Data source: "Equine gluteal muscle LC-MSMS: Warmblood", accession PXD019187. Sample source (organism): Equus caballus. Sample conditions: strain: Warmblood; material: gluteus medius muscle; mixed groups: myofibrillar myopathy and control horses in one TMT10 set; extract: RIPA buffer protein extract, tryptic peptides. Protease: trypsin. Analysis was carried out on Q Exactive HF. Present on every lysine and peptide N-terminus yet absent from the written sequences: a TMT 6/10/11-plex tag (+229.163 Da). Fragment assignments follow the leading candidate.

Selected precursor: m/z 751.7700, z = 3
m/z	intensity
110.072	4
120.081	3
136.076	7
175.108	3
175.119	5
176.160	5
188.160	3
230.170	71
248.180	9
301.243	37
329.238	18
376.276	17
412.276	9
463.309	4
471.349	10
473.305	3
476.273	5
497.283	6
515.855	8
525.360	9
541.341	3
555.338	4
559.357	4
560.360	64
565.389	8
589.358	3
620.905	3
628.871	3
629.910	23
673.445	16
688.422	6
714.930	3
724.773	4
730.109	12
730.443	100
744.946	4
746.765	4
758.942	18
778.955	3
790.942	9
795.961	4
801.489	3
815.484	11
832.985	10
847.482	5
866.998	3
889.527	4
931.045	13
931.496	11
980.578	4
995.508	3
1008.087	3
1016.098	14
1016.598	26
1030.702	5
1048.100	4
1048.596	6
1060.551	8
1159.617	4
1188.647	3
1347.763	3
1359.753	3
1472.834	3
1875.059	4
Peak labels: y1 +K = 376.276, y2 +S = 463.309, y3 +P = 560.360, y4 +L = 673.445, y5 +K = 1030.702, y5^2+ = 515.855, y6^2+ +V = 565.389, y7^2+ +E = 629.910, y10^2+ +YQD = 832.985, y11^2+ +I = 889.527, b1 +V = 329.238, b2 +M[Oxidation] = 476.273, b3 +I = 589.358, b6 +YQD = 995.508, b9^2+ +EVK = 790.942, b10^2+ +L = 847.482, y7-H2O^2+ = 620.905, b2-CH4SO = 412.276, b3-CH4SO = 525.360, b4-CH4SO = 688.422, b6-CH4SO = 931.496, b7-CH4SO = 1060.551, b8-CH4SO = 1159.617, a1 = 301.243, p-CH4SO^3+ = 730.443, Imm-Y = 136.076, tag ion = 230.170
First choice: VM[Oxidation]IYQDEVKLPSK (99%)
Modifications: oxidation on M2 | Chemical formula: C94[13C]12H176N19[15N]3O28S | Calculated monoisotopic mass: 2252.3059 Da | Precursor mass error: -7.9 ppm | Explained intensity: 68% | Bond coverage: 10 of 12 | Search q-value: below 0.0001 | Taxon: Equus caballus